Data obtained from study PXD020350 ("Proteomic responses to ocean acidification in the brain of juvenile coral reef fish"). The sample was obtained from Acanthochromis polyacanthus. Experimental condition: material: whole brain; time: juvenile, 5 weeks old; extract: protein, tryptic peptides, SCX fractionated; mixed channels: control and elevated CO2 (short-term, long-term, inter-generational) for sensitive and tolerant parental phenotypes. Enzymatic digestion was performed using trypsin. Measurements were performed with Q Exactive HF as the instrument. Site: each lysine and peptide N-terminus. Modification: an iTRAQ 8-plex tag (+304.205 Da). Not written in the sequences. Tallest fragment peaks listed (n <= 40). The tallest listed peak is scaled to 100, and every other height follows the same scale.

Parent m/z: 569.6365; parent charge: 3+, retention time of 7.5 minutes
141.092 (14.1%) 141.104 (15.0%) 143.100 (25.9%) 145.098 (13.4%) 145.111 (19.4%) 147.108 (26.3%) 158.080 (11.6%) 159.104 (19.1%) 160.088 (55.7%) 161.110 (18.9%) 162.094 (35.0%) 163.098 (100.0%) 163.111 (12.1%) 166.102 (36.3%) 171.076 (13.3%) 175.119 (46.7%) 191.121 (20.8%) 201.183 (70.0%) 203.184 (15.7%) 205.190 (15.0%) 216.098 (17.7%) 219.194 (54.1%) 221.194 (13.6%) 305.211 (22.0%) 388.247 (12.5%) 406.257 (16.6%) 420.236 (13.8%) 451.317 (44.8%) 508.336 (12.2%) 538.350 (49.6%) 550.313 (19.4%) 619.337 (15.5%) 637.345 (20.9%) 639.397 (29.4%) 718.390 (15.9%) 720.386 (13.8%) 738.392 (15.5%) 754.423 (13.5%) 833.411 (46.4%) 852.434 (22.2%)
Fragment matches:
* 305.211 = whole tag
* 406.257 = b1+
* 451.317 = y1+
* 538.350 = y2+
* 550.313 = b3+
* 619.337 = b4-H2O+
* 637.345 = b4+
* 639.397 = y3+
* 720.386 = b5-H2O+
* 738.392 = b5+
* 754.423 = y4+
* 852.434 = b6+
Sequences that fit: {"TSGSTNTDTSK": "99%"}
Modifications: only the fixed ones
Formula: C55[13C]14H119N19[15N]2O28
Calculated monoisotopic mass: 1705.8944 Da
Backbone bonds with an ion: 9 of 10
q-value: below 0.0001
Observed mass: 1705.888 Da
Stretches of unproven order: S2-G3